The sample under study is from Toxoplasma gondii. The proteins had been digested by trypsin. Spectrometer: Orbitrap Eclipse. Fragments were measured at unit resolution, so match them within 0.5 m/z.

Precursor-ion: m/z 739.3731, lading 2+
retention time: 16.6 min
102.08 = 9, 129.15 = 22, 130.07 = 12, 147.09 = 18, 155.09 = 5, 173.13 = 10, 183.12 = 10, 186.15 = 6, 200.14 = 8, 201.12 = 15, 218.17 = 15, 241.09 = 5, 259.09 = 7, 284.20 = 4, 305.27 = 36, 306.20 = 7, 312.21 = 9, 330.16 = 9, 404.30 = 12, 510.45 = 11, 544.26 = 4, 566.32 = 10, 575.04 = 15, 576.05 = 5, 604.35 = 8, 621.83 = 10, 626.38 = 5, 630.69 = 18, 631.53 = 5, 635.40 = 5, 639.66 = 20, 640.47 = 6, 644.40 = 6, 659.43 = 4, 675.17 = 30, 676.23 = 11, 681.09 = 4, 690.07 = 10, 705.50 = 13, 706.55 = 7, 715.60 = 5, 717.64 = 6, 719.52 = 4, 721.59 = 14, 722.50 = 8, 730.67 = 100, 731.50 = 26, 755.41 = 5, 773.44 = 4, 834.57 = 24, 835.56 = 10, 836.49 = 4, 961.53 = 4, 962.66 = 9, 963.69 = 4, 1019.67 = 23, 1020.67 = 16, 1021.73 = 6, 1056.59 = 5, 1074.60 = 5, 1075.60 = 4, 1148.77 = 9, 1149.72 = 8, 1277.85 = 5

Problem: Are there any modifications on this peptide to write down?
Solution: No modifications to list.

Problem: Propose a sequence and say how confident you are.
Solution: EAEEGKETSLVSAK
Confidence: 0.99
Alternatives: none in contention

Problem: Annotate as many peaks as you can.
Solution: 147.09 -> y1; 218.17 -> y2; 305.27 -> y3; 404.30 -> y4; 604.35 -> y6; 705.50 -> y7; 834.57 -> y8; 962.66 -> y9; 1019.67 -> y10; 510.45 -> y10(2+); 1148.77 -> y11; 575.04 -> y11(2+); 1277.85 -> y12; 639.66 -> y12(2+); 675.17 -> y13(2+); 201.12 -> b2; 330.16 -> b3; 644.40 -> b6; 773.44 -> b7; 961.53 -> b9; 1074.60 -> b10; 129.15 -> y1-H2O; 200.14 -> y2-H2O; 183.12 -> b2-H2O; 312.21 -> b3-H2O; 626.38 -> b6-H2O; 755.41 -> b7-H2O; 1056.59 -> b10-H2O; 102.08 -> a1; 173.13 -> a2; 730.67 -> prec-H2O(2+); 706.55 -> y7 iso1; 835.56 -> y8 iso1; 963.69 -> y9 iso1; 1020.67 -> y10 iso1; 1075.60 -> b10 iso1; 1149.72 -> y11 iso1

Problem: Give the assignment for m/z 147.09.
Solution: m/z 147.09 is labelled y1, which refers to the last residue (K), charge 1+.

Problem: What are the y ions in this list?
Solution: y1, y2, y3, y4, y6, y7, y8, y9, y10, y11, y12 and y13.